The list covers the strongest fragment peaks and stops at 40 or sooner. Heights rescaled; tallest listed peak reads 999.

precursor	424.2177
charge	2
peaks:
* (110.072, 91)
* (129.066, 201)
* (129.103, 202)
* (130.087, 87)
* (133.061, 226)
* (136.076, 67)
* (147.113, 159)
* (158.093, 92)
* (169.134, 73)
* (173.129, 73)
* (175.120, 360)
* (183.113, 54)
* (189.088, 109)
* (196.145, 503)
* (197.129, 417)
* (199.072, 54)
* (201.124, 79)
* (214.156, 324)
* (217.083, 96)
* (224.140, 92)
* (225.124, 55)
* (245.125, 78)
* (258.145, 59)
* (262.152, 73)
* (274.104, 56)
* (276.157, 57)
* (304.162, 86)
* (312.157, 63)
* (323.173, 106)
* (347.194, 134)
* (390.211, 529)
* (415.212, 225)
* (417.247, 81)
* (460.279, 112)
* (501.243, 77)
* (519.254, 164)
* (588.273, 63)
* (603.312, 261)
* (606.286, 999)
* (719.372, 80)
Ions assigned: 129.066 [int GA], 158.093 [y1-17], 173.129 [int IS-28], 175.120 [y1], 183.113 [int IS-18], 189.088 [int SE-28], 199.072 [int SE-18], 201.124 [int IS], 214.156 [a2], 217.083 [int SE], 224.140 [b2-18], 225.124 [b2-17], 245.125 [y2-17], 262.152 [y2], 274.104 [int SEG], 312.157 [b3-17], 390.211 [y4], 415.212 [precursor-18^2], 501.243 [y5-18], 519.254 [y5], 588.273 [y6-18], 606.286 [y6], 719.372 [y7]
Best candidate: QISEGASR
P(correct): 99%
Modifications: none
Elemental formula: C33H58N12O14
Precursor mass error: +1.5 ppm
Matched intensity: 59%
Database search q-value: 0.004
Protein: Laminin subunit gamma-2 (LAMC2, Q13753)
Position in protein: 668-675
Termini: one end was not made by the enzyme

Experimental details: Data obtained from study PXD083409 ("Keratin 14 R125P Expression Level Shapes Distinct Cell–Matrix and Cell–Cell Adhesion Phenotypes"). Organism(s): Homo sapiens. Protease used: trypsin. Source instrument: Q Exactive HF.